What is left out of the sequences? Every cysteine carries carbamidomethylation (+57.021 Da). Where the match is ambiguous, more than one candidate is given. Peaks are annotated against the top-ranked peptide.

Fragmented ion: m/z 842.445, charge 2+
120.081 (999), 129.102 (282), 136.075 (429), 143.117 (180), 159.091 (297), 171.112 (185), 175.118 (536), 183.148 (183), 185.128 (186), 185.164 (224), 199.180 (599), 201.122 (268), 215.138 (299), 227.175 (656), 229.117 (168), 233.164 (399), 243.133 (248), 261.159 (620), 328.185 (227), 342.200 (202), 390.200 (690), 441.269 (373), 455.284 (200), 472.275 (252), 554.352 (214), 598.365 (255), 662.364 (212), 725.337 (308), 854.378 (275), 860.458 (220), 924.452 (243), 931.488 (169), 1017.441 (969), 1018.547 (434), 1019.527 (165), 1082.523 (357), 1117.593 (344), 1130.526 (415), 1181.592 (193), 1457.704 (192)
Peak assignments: 120.081 = immonium F | 1017.441 = y9 | 227.175 = b2 | 199.180 = a2 | 175.118 = y1 | 136.075 = immonium Y | 1130.526 = y10 | 441.269 = b4 | 725.337 = y7 | 854.378 = y8 | 201.122 = int. DL-CO | 328.185 = int. IVD | 554.352 = b5 | 342.200 = int. DLI | 1457.704 = y13 | 229.117 = int. DL
Matches: {"LIVDLIYESGFAGMR": "firm"}
Monoisotopic mass: 1682.8702 Da | Bond coverage: 7 of 14 | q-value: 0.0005 | Measured neutral mass: 1682.875 Da

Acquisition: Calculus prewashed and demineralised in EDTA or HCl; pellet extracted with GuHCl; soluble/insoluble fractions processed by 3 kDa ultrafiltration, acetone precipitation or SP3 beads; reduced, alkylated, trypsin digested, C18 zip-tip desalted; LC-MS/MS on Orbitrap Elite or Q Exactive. Recorded for this sample: organism: Homo sapiens; material: ancient dental calculus; protein fraction: insoluble (GuHCl). Enzyme used for proteolysis: trypsin.